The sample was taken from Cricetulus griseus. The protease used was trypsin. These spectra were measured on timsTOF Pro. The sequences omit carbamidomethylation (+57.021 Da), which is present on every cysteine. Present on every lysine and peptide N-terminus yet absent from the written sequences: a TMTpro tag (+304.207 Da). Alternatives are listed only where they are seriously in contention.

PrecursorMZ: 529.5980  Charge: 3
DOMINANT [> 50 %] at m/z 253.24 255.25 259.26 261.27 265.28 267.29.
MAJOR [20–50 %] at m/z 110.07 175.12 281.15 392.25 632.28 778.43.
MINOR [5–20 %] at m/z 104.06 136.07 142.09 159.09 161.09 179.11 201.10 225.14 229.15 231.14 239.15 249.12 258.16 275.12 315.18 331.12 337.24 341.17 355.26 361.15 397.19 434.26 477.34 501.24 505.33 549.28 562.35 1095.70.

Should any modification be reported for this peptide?
Yes, the peptide bears oxidation on M7.

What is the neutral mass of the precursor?
By the relation M = (m/z − 1.00728) × 3, M is 1585.772 Da.

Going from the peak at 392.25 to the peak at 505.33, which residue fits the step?
With a residue mass of 113.08, leucine or isoleucine (L/I) matches the gap of 113.08.

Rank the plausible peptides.
SLGTDLM(+15.99)NEMR (prob. 0.85); alternatively SLGTDLMNEM(+15.99)R (prob. 0.15)
Positional isomers that this scan does not fully resolve.

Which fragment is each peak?
| m/z | ion |
|---|---|
| 104.06 | Imm-M |
| 175.12 | y1 |
| 275.12 | y4++ |
| 392.25 | b1 |
| 505.33 | b2 |
| 562.35 | b3 |
| 632.28 | y5-CH4SO |
| 778.43 | b5 |

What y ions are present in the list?
y1 and y4.

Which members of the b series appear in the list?
b1, b2, b3 and b5.

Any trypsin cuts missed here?
It has none.